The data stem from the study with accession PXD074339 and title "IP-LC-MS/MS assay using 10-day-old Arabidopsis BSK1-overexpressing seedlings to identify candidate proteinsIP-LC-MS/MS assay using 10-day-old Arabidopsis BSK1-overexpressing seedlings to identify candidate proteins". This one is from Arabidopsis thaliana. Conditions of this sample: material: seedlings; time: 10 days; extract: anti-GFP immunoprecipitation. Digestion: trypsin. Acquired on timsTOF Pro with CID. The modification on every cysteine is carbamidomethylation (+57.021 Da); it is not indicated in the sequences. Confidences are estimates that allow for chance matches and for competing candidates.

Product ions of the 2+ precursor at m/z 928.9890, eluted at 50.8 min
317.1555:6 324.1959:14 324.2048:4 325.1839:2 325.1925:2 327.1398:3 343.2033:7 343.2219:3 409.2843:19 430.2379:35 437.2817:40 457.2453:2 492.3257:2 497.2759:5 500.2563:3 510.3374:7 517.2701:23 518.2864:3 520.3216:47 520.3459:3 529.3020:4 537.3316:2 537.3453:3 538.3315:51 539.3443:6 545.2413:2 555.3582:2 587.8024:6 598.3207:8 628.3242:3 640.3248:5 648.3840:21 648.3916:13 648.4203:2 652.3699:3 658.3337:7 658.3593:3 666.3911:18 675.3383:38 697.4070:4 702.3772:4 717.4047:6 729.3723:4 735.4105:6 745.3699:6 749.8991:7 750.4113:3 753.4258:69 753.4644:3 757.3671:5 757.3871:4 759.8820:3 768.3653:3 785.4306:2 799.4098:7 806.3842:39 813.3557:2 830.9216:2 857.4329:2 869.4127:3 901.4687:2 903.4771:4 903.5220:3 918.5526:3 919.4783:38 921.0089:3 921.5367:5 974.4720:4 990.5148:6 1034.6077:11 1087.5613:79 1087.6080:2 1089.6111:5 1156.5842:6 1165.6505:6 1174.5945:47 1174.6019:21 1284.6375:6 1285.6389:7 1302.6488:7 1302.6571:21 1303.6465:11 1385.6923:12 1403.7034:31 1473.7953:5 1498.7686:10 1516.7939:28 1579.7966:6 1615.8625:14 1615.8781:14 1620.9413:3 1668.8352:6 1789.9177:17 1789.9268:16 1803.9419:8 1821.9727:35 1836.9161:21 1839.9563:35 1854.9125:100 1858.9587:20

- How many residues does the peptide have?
  Length: 18 residues.

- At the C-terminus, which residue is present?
  Lysine, K.

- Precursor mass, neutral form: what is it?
  1855.963 Da; that is (m/z − 1.00728) times 2.

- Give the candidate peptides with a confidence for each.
  1. QIVLTQSPAIMSASPGQ[Deamidated]K (good)

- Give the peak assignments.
  * 430.2379 = y4
* 517.2701 = y5
* 675.3383 = y7
* 806.3842 = y8
* 919.4783 = y9
* 990.5148 = y10
* 1087.5613 = y11
* 1174.5945 = y12
* 587.8024 = y12++
* 1302.6488 = y13
* 1403.7034 = y14
* 1516.7939 = y15
* 1615.8625 = y16
* 555.3582 = b5
* 1156.5842 = y12-H2O
* 1284.6375 = y13-H2O
* 1285.6389 = y13-NH3
* 1385.6923 = y14-H2O
* 1498.7686 = y15-H2O
* 749.8991 = y15-H2O++
* 324.1959 = b3-NH3
* 437.2817 = b4-NH3
* 537.3453 = b5-H2O
* 538.3315 = b5-NH3
* 666.3911 = b6-NH3
* 753.4258 = b7-NH3
* 1034.6077 = b10-NH3
* 1165.6505 = b11-NH3
* 325.1925 = internal-LTQ-H2O
* 343.2033 = internal-LTQ
* 1303.6465 = y13 M+1

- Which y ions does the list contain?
  y4, y5, y7, y8, y9, y10, y11, y12, y13, y14, y15 and y16.

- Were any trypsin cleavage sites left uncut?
  No missed cleavages.